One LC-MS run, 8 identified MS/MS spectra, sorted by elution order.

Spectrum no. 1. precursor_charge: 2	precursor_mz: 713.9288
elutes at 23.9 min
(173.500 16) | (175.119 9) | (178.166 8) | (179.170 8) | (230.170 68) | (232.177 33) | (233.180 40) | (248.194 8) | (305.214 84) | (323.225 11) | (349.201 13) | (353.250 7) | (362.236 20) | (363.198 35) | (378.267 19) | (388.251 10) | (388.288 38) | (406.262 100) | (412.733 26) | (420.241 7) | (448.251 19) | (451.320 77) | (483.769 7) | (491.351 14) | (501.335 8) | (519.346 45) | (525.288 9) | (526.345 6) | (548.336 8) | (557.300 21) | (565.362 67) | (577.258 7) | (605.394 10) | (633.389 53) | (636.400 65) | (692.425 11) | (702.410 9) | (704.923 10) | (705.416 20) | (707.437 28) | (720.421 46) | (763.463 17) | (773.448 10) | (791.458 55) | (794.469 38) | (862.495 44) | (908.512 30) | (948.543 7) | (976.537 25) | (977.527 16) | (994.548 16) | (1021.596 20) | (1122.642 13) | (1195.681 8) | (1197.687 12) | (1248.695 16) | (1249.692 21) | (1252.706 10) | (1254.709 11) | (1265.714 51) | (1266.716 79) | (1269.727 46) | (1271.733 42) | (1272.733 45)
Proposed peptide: [TMTpro]-TLNSAANK[TMTpro]
Estimated confidence: 99%
Could also be: none found
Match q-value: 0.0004
Protein's organism: Rattus norvegicus
Precursor neutral mass: 1425.843 Da
Order not shown by the fragments: none
Assignments:
(173.500 16) (unknown) | (175.119 9) (unknown) | (178.166 8) (unknown) | (179.170 8) (unknown) | (230.170 68) (unknown) | (232.177 33) (unknown) | (233.180 40) (unknown) | (248.194 8) (unknown) | (305.214 84) (cleaved tag) | (323.225 11) (unknown) | (349.201 13) (unknown) | (353.250 7) (unknown) | (362.236 20) (unknown) | (363.198 35) (unknown) | (378.267 19) (a1) | (388.251 10) (unknown) | (388.288 38) (unknown) | (406.262 100) (b1) | (412.733 26) (unknown) | (420.241 7) (unknown) | (448.251 19) (unknown) | (451.320 77) (y1) | (483.769 7) (unknown) | (491.351 14) (a2) | (501.335 8) (b2-H2O) | (519.346 45) (b2) | (525.288 9) (unknown) | (526.345 6) (unknown) | (548.336 8) (y2-NH3) | (557.300 21) (unknown) | (565.362 67) (y2) | (577.258 7) (unknown) | (605.394 10) (a3) | (633.389 53) (b3) | (636.400 65) (y3) | (692.425 11) (a4) | (702.410 9) (b4-H2O) | (704.923 10) (prec-H2O^2) | (705.416 20) (prec-NH3^2) | (707.437 28) (y4) | (720.421 46) (b4) | (763.463 17) (a5) | (773.448 10) (b5-H2O) | (791.458 55) (b5) | (794.469 38) (y5) | (862.495 44) (b6) | (908.512 30) (y6) | (948.543 7) (a7) | (976.537 25) (b7) | (977.527 16) (unknown) | (994.548 16) (unknown) | (1021.596 20) (y7) | (1122.642 13) (unknown) | (1195.681 8) (unknown) | (1197.687 12) (unknown) | (1248.695 16) (unknown) | (1249.692 21) (unknown) | (1252.706 10) (unknown) | (1254.709 11) (unknown) | (1265.714 51) (unknown) | (1266.716 79) (unknown) | (1269.727 46) (unknown) | (1271.733 42) (unknown) | (1272.733 45) (unknown)

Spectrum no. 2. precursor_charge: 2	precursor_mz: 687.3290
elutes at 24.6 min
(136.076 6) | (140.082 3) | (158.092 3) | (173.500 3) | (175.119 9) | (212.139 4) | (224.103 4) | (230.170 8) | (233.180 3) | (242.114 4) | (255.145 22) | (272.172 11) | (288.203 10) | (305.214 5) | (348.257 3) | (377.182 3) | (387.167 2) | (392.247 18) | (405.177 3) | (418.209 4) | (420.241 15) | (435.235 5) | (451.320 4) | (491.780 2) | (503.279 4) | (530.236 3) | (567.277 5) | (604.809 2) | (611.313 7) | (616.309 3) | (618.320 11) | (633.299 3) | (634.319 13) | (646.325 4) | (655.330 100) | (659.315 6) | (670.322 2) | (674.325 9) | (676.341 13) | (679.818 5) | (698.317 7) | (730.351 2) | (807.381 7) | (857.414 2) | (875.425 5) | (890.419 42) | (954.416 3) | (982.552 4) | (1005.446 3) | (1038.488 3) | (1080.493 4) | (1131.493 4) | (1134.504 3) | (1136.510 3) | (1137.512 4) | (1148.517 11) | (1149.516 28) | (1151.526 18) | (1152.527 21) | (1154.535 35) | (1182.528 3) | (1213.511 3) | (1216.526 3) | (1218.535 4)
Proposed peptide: [TMTpro]-DM[Oxidation]MPGSYPR
Estimated confidence: 99%
Could also be: none found
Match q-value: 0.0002
Protein's organism: Rattus norvegicus
Precursor neutral mass: 1372.643 Da
Order not shown by the fragments: P4-S6
Assignments:
(136.076 6) (immonium Y) | (140.082 3) (unknown) | (158.092 3) (y1-NH3) | (173.500 3) (unknown) | (175.119 9) (y1) | (212.139 4) (unknown) | (224.103 4) (internal PGS-H2O) | (230.170 8) (unknown) | (233.180 3) (unknown) | (242.114 4) (internal PGS) | (255.145 22) (y2-NH3) | (272.172 11) (y2) | (288.203 10) (unknown) | (305.214 5) (cleaved tag) | (348.257 3) (unknown) | (377.182 3) (unknown) | (387.167 2) (unknown) | (392.247 18) (a1) | (405.177 3) (internal PGSY) | (418.209 4) (y3-NH3) | (420.241 15) (b1) | (435.235 5) (y3) | (451.320 4) (unknown) | (491.780 2) (unknown) | (503.279 4) (b2-CH4SO) | (530.236 3) (unknown) | (567.277 5) (b2) | (604.809 2) (unknown) | (611.313 7) (unknown) | (616.309 3) (unknown) | (618.320 11) (unknown) | (633.299 3) (unknown) | (634.319 13) (b3-CH4SO) | (646.325 4) (unknown) | (655.330 100) (prec-CH4SO^2) | (659.315 6) (y6-NH3) | (670.322 2) (a3) | (674.325 9) (unknown) | (676.341 13) (y6) | (679.818 5) (unknown) | (698.317 7) (b3) | (730.351 2) (unknown) | (807.381 7) (y7) | (857.414 2) (unknown) | (875.425 5) (b6-CH4SO) | (890.419 42) (y8-CH4SO) | (954.416 3) (y8) | (982.552 4) (unknown) | (1005.446 3) (unknown) | (1038.488 3) (b7-CH4SO) | (1080.493 4) (unknown) | (1131.493 4) (unknown) | (1134.504 3) (unknown) | (1136.510 3) (unknown) | (1137.512 4) (unknown) | (1148.517 11) (unknown) | (1149.516 28) (unknown) | (1151.526 18) (unknown) | (1152.527 21) (unknown) | (1154.535 35) (unknown) | (1182.528 3) (unknown) | (1213.511 3) (unknown) | (1216.526 3) (unknown) | (1218.535 4) (unknown)

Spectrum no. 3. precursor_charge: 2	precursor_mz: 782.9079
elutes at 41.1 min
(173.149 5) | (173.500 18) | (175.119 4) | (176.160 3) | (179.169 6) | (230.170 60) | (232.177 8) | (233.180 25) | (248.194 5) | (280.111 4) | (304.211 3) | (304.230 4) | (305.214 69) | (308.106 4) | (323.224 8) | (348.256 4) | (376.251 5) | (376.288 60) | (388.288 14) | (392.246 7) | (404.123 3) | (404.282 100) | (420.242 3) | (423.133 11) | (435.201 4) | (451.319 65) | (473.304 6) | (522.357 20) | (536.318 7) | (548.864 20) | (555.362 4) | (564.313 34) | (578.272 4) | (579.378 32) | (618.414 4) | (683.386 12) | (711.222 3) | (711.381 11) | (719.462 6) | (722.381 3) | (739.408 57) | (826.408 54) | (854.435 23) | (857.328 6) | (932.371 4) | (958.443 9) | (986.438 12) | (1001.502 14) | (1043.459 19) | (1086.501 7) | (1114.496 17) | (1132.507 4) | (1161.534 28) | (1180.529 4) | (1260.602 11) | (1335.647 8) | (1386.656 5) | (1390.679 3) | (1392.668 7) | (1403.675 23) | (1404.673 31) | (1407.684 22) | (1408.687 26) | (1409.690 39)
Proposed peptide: [TMTpro]-VC[Carbamidomethyl]FDC[Carbamidomethyl]GAK[TMTpro]
Estimated confidence: 99%
Could also be: none found
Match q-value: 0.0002
Precursor neutral mass: 1563.801 Da
Order not shown by the fragments: none
Assignments:
(173.149 5) (unknown) | (173.500 18) (unknown) | (175.119 4) (unknown) | (176.160 3) (unknown) | (179.169 6) (unknown) | (230.170 60) (unknown) | (232.177 8) (unknown) | (233.180 25) (unknown) | (248.194 5) (unknown) | (280.111 4) (internal C[Carbamidomethyl]F-CO) | (304.211 3) (unknown) | (304.230 4) (unknown) | (305.214 69) (cleaved tag) | (308.106 4) (internal C[Carbamidomethyl]F) | (323.224 8) (unknown) | (348.256 4) (unknown) | (376.251 5) (unknown) | (376.288 60) (a1) | (388.288 14) (unknown) | (392.246 7) (unknown) | (404.123 3) (internal DC[Carbamidomethyl]GA) | (404.282 100) (b1) | (420.242 3) (unknown) | (423.133 11) (internal C[Carbamidomethyl]FD) | (435.201 4) (unknown) | (451.319 65) (y1) | (473.304 6) (unknown) | (522.357 20) (y2) | (536.318 7) (a2) | (548.864 20) (unknown) | (555.362 4) (unknown) | (564.313 34) (b2) | (578.272 4) (unknown) | (579.378 32) (y3) | (618.414 4) (unknown) | (683.386 12) (a3) | (711.222 3) (unknown) | (711.381 11) (b3) | (719.462 6) (unknown) | (722.381 3) (y4-NH3) | (739.408 57) (y4) | (826.408 54) (b4) | (854.435 23) (y5) | (857.328 6) (unknown) | (932.371 4) (unknown) | (958.443 9) (a5) | (986.438 12) (b5) | (1001.502 14) (y6) | (1043.459 19) (b6) | (1086.501 7) (a7) | (1114.496 17) (b7) | (1132.507 4) (unknown) | (1161.534 28) (y7) | (1180.529 4) (unknown) | (1260.602 11) (unknown) | (1335.647 8) (unknown) | (1386.656 5) (unknown) | (1390.679 3) (unknown) | (1392.668 7) (unknown) | (1403.675 23) (unknown) | (1404.673 31) (unknown) | (1407.684 22) (unknown) | (1408.687 26) (unknown) | (1409.690 39) (unknown)

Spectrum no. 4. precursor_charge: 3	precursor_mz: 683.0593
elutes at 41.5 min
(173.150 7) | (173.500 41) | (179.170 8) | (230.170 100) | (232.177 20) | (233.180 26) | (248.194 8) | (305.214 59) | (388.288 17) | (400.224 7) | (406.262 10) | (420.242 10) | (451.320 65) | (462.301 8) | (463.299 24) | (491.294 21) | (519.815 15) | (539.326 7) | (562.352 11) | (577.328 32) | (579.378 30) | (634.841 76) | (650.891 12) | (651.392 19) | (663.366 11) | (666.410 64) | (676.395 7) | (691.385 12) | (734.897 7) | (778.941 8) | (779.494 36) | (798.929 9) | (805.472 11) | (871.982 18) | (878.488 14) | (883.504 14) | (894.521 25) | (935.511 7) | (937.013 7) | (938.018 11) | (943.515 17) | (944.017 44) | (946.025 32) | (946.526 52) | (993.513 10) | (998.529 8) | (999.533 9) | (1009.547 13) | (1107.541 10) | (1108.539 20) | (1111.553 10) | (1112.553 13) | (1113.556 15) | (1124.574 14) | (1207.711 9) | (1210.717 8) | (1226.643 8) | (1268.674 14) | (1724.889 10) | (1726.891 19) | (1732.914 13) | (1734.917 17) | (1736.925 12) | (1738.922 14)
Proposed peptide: [TMTpro]-WK[TMTpro]DDDISQK[TMTpro]
Estimated confidence: 99%
Could also be: none found
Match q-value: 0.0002
Protein's organism: Rattus norvegicus
Precursor neutral mass: 2046.156 Da
Order not shown by the fragments: none
Assignments:
(173.150 7) (unknown) | (173.500 41) (unknown) | (179.170 8) (unknown) | (230.170 100) (unknown) | (232.177 20) (unknown) | (233.180 26) (unknown) | (248.194 8) (unknown) | (305.214 59) (cleaved tag) | (388.288 17) (unknown) | (400.224 7) (unknown) | (406.262 10) (unknown) | (420.242 10) (unknown) | (451.320 65) (y1) | (462.301 8) (b2^2) | (463.299 24) (a1) | (491.294 21) (b1) | (519.815 15) (b3^2) | (539.326 7) (unknown) | (562.352 11) (y2-NH3) | (577.328 32) (b4^2) | (579.378 30) (y2) | (634.841 76) (b5^2) | (650.891 12) (unknown) | (651.392 19) (unknown) | (663.366 11) (internal K[TMTpro]DD) | (666.410 64) (y3) | (676.395 7) (unknown) | (691.385 12) (b6^2) | (734.897 7) (b7^2) | (778.941 8) (y8^2) | (779.494 36) (y4) | (798.929 9) (b8^2) | (805.472 11) (unknown) | (871.982 18) (unknown) | (878.488 14) (unknown) | (883.504 14) (unknown) | (894.521 25) (y5) | (935.511 7) (unknown) | (937.013 7) (unknown) | (938.018 11) (unknown) | (943.515 17) (unknown) | (944.017 44) (unknown) | (946.025 32) (unknown) | (946.526 52) (unknown) | (993.513 10) (unknown) | (998.529 8) (unknown) | (999.533 9) (unknown) | (1009.547 13) (y6) | (1107.541 10) (y7-NH3) | (1108.539 20) (unknown) | (1111.553 10) (unknown) | (1112.553 13) (unknown) | (1113.556 15) (unknown) | (1124.574 14) (y7) | (1207.711 9) (unknown) | (1210.717 8) (unknown) | (1226.643 8) (unknown) | (1268.674 14) (b5) | (1724.889 10) (unknown) | (1726.891 19) (unknown) | (1732.914 13) (unknown) | (1734.917 17) (unknown) | (1736.925 12) (unknown) | (1738.922 14) (unknown)

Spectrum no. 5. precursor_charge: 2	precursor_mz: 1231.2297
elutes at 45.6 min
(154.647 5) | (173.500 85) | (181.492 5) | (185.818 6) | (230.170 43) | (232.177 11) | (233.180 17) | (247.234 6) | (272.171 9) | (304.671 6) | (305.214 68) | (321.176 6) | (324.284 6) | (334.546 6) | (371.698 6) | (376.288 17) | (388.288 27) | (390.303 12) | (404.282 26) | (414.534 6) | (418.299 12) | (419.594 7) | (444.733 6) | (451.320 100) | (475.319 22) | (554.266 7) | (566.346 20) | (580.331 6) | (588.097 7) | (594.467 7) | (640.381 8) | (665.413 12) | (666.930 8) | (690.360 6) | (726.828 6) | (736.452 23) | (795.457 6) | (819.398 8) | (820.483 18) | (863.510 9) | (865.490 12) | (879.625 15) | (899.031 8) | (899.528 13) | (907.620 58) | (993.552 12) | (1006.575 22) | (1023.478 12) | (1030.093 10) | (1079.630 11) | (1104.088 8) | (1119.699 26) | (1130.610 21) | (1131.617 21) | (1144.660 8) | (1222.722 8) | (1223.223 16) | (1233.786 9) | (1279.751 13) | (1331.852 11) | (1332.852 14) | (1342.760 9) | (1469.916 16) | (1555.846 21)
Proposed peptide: [TMTpro]-VAK[TMTpro]PDLVHQEAVDK[TMTpro]
Estimated confidence: 99%
Could also be: none found
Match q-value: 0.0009
Protein's organism: Rattus norvegicus
Precursor neutral mass: 2460.445 Da
Order not shown by the fragments: P4-D5, L6-V7
Assignments:
(154.647 5) (unknown) | (173.500 85) (unknown) | (181.492 5) (unknown) | (185.818 6) (unknown) | (230.170 43) (unknown) | (232.177 11) (unknown) | (233.180 17) (unknown) | (247.234 6) (unknown) | (272.171 9) (unknown) | (304.671 6) (unknown) | (305.214 68) (cleaved tag) | (321.176 6) (unknown) | (324.284 6) (unknown) | (334.546 6) (unknown) | (371.698 6) (unknown) | (376.288 17) (a1) | (388.288 27) (unknown) | (390.303 12) (unknown) | (404.282 26) (b1) | (414.534 6) (unknown) | (418.299 12) (unknown) | (419.594 7) (unknown) | (444.733 6) (unknown) | (451.320 100) (y1) | (475.319 22) (b2) | (554.266 7) (unknown) | (566.346 20) (y2) | (580.331 6) (unknown) | (588.097 7) (unknown) | (594.467 7) (unknown) | (640.381 8) (unknown) | (665.413 12) (y3) | (666.930 8) (unknown) | (690.360 6) (internal PDLVHQ) | (726.828 6) (unknown) | (736.452 23) (y4) | (795.457 6) (unknown) | (819.398 8) (unknown) | (820.483 18) (unknown) | (863.510 9) (b10^2) | (865.490 12) (y5) | (879.625 15) (a3) | (899.031 8) (b11^2) | (899.528 13) (b11^2+i) | (907.620 58) (b3) | (993.552 12) (y6) | (1006.575 22) (unknown) | (1023.478 12) (unknown) | (1030.093 10) (unknown) | (1079.630 11) (unknown) | (1104.088 8) (unknown) | (1119.699 26) (b5) | (1130.610 21) (y7) | (1131.617 21) (y7+i) | (1144.660 8) (unknown) | (1222.722 8) (prec-NH3^2) | (1223.223 16) (prec-NH3^2+i) | (1233.786 9) (unknown) | (1279.751 13) (unknown) | (1331.852 11) (b7) | (1332.852 14) (b7+i) | (1342.760 9) (y9) | (1469.916 16) (unknown) | (1555.846 21) (unknown)

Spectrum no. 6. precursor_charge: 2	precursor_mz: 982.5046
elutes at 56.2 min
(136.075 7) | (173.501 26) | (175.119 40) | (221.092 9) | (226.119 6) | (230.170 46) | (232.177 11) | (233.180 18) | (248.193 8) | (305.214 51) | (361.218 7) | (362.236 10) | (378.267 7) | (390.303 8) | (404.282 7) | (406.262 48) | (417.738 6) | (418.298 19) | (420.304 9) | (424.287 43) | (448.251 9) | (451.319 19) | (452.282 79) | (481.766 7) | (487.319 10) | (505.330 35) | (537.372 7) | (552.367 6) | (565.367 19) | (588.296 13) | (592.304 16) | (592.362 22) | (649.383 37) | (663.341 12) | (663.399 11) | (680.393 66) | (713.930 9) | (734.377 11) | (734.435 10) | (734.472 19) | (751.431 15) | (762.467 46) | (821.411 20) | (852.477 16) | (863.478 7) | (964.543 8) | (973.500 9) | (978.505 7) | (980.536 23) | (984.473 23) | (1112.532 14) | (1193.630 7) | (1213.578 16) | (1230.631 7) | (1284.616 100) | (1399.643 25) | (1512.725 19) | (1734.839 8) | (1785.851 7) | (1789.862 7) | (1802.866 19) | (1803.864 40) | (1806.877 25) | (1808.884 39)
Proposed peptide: [TMTpro]-FLDATQYSAAGSSSVR
Estimated confidence: 99%
Could also be: none found
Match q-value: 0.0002
Protein's organism: Rattus norvegicus
Precursor neutral mass: 1962.995 Da
Order not shown by the fragments: G11-S12, S14-V15
Assignments:
(136.075 7) (immonium Y) | (173.501 26) (unknown) | (175.119 40) (y1) | (221.092 9) (unknown) | (226.119 6) (unknown) | (230.170 46) (unknown) | (232.177 11) (unknown) | (233.180 18) (unknown) | (248.193 8) (unknown) | (305.214 51) (cleaved tag) | (361.218 7) (y3) | (362.236 10) (unknown) | (378.267 7) (unknown) | (390.303 8) (unknown) | (404.282 7) (unknown) | (406.262 48) (unknown) | (417.738 6) (unknown) | (418.298 19) (unknown) | (420.304 9) (unknown) | (424.287 43) (a1) | (448.251 9) (y4) | (451.319 19) (unknown) | (452.282 79) (b1) | (481.766 7) (unknown) | (487.319 10) (unknown) | (505.330 35) (unknown) | (537.372 7) (a2) | (552.367 6) (unknown) | (565.367 19) (b2) | (588.296 13) (unknown) | (592.304 16) (y6) | (592.362 22) (unknown) | (649.383 37) (unknown) | (663.341 12) (y7) | (663.399 11) (unknown) | (680.393 66) (b3) | (713.930 9) (unknown) | (734.377 11) (y8) | (734.435 10) (unknown) | (734.472 19) (unknown) | (751.431 15) (b4) | (762.467 46) (unknown) | (821.411 20) (y9) | (852.477 16) (b5) | (863.478 7) (unknown) | (964.543 8) (unknown) | (973.500 9) (prec-H2O^2) | (978.505 7) (unknown) | (980.536 23) (b6) | (984.473 23) (y10) | (1112.532 14) (y11) | (1193.630 7) (unknown) | (1213.578 16) (y12) | (1230.631 7) (b8) | (1284.616 100) (y13) | (1399.643 25) (y14) | (1512.725 19) (y15) | (1734.839 8) (unknown) | (1785.851 7) (unknown) | (1789.862 7) (unknown) | (1802.866 19) (unknown) | (1803.864 40) (unknown) | (1806.877 25) (unknown) | (1808.884 39) (unknown)

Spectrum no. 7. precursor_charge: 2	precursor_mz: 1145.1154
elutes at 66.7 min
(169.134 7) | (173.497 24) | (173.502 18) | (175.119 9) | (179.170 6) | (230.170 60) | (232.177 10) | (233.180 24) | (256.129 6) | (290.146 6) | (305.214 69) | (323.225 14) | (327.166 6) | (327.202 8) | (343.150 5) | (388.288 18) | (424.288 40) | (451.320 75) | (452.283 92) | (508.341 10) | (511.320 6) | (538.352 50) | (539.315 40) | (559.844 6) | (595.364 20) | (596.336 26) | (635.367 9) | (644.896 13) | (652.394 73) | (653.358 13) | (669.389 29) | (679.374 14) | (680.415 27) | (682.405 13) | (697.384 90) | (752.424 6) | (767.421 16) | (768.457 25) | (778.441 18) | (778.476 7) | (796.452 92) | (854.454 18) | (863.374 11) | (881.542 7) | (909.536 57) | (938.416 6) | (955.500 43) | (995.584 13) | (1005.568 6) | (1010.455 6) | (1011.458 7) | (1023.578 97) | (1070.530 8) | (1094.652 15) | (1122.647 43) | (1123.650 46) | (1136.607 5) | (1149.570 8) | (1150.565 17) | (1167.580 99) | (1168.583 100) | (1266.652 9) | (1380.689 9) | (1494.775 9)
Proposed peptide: [TMTpro]-FSGTVLNVPDTSDNSK[TMTpro]
Estimated confidence: 99%
Could also be: none found
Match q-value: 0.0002
Protein's organism: Rattus norvegicus
Precursor neutral mass: 2288.216 Da
Order not shown by the fragments: none
Assignments:
(169.134 7) (unknown) | (173.497 24) (unknown) | (173.502 18) (unknown) | (175.119 9) (unknown) | (179.170 6) (unknown) | (230.170 60) (unknown) | (232.177 10) (unknown) | (233.180 24) (unknown) | (256.129 6) (unknown) | (290.146 6) (unknown) | (305.214 69) (cleaved tag) | (323.225 14) (unknown) | (327.166 6) (unknown) | (327.202 8) (internal VLN) | (343.150 5) (unknown) | (388.288 18) (unknown) | (424.288 40) (a1) | (451.320 75) (y1) | (452.283 92) (b1) | (508.341 10) (unknown) | (511.320 6) (a2) | (538.352 50) (y2) | (539.315 40) (b2) | (559.844 6) (unknown) | (595.364 20) (unknown) | (596.336 26) (b3) | (635.367 9) (y3-NH3) | (644.896 13) (unknown) | (652.394 73) (y3) | (653.358 13) (unknown) | (669.389 29) (a4) | (679.374 14) (b4-H2O) | (680.415 27) (unknown) | (682.405 13) (unknown) | (697.384 90) (b4) | (752.424 6) (unknown) | (767.421 16) (y4) | (768.457 25) (a5) | (778.441 18) (b5-H2O) | (778.476 7) (unknown) | (796.452 92) (b5) | (854.454 18) (y5) | (863.374 11) (unknown) | (881.542 7) (a6) | (909.536 57) (b6) | (938.416 6) (unknown) | (955.500 43) (y6) | (995.584 13) (a7) | (1005.568 6) (b7-H2O) | (1010.455 6) (unknown) | (1011.458 7) (unknown) | (1023.578 97) (b7) | (1070.530 8) (y7) | (1094.652 15) (a8) | (1122.647 43) (b8) | (1123.650 46) (b8+i) | (1136.607 5) (prec-NH3^2) | (1149.570 8) (y8-H2O) | (1150.565 17) (unknown) | (1167.580 99) (y8) | (1168.583 100) (y8+i) | (1266.652 9) (y9) | (1380.689 9) (y10) | (1494.775 9) (unknown)

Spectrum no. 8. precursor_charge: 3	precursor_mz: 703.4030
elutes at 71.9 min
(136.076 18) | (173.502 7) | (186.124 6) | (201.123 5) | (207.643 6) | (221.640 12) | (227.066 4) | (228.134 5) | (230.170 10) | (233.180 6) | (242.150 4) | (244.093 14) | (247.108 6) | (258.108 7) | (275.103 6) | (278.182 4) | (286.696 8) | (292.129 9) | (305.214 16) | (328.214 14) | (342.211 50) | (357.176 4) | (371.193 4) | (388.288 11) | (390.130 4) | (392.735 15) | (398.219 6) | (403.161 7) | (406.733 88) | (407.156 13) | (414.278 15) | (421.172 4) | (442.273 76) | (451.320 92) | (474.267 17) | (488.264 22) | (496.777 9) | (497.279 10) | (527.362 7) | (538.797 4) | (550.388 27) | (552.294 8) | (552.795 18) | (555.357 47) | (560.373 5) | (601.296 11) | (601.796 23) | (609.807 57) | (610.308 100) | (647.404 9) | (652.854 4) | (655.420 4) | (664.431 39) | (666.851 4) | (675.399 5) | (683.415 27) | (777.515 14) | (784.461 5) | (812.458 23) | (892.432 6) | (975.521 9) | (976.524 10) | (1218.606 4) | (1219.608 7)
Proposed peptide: [TMTpro]-HLQEYQDLLNVK[TMTpro]
Estimated confidence: 99%
Could also be: none found
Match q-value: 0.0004
Protein's organism: Rattus norvegicus
Precursor neutral mass: 2107.187 Da
Order not shown by the fragments: none
Assignments:
(136.076 18) (immonium Y) | (173.502 7) (unknown) | (186.124 6) (unknown) | (201.123 5) (unknown) | (207.643 6) (unknown) | (221.640 12) (b1^2) | (227.066 4) (unknown) | (228.134 5) (internal LN) | (230.170 10) (unknown) | (233.180 6) (unknown) | (242.150 4) (internal LQ) | (244.093 14) (internal QD) | (247.108 6) (unknown) | (258.108 7) (internal QE) | (275.103 6) (unknown) | (278.182 4) (b2^2) | (286.696 8) (unknown) | (292.129 9) (internal YQ) | (305.214 16) (cleaved tag) | (328.214 14) (unknown) | (342.211 50) (b3^2) | (357.176 4) (internal QDL) | (371.193 4) (internal LQE) | (388.288 11) (unknown) | (390.130 4) (unknown) | (392.735 15) (unknown) | (398.219 6) (b4-NH3^2) | (403.161 7) (internal QEY-H2O) | (406.733 88) (b4^2) | (407.156 13) (internal YQD) | (414.278 15) (a1) | (421.172 4) (internal QEY) | (442.273 76) (b1) | (451.320 92) (y1) | (474.267 17) (unknown) | (488.264 22) (b5^2) | (496.777 9) (unknown) | (497.279 10) (unknown) | (527.362 7) (a2) | (538.797 4) (unknown) | (550.388 27) (y2) | (552.294 8) (b6^2) | (552.795 18) (unknown) | (555.357 47) (b2) | (560.373 5) (unknown) | (601.296 11) (b7-NH3^2) | (601.796 23) (unknown) | (609.807 57) (b7^2) | (610.308 100) (unknown) | (647.404 9) (y3-NH3) | (652.854 4) (unknown) | (655.420 4) (a3) | (664.431 39) (y3) | (666.851 4) (unknown) | (675.399 5) (unknown) | (683.415 27) (b3) | (777.515 14) (y4) | (784.461 5) (a4) | (812.458 23) (b4) | (892.432 6) (unknown) | (975.521 9) (b5) | (976.524 10) (b5+i) | (1218.606 4) (b7) | (1219.608 7) (unknown)

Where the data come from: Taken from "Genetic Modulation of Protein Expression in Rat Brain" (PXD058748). This sample is of Rattus norvegicus origin. Experimental condition: material: whole brain. The proteins underwent trypsin digestion. The peptide ions were fragmented by HCD; the mass spectrometer was Orbitrap Fusion.